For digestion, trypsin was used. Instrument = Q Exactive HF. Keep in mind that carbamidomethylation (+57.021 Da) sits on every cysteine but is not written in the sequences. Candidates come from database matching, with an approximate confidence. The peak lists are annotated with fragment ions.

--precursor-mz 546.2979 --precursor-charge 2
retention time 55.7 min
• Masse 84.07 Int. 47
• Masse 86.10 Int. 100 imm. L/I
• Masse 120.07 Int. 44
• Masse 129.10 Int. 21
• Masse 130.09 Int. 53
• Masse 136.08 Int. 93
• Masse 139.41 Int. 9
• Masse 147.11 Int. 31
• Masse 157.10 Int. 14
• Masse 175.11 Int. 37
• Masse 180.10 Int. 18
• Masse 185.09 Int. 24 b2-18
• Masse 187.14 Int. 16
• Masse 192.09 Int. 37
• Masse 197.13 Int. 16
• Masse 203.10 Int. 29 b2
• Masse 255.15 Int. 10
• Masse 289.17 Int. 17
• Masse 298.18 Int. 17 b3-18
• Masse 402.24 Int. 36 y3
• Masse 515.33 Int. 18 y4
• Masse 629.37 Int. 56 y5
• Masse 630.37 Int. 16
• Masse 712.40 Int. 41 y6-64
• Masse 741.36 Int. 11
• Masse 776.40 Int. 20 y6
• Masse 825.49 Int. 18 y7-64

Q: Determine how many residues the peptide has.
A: 9 amino acid residues.

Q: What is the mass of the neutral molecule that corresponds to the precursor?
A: That works out to 1090.581 Da: (m/z − 1.00728) × 2.

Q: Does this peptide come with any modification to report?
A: Yes, modified as follows: oxidation on M4.

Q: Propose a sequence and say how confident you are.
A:
1. TTIM[+15.9949]NLINR | secure, 99%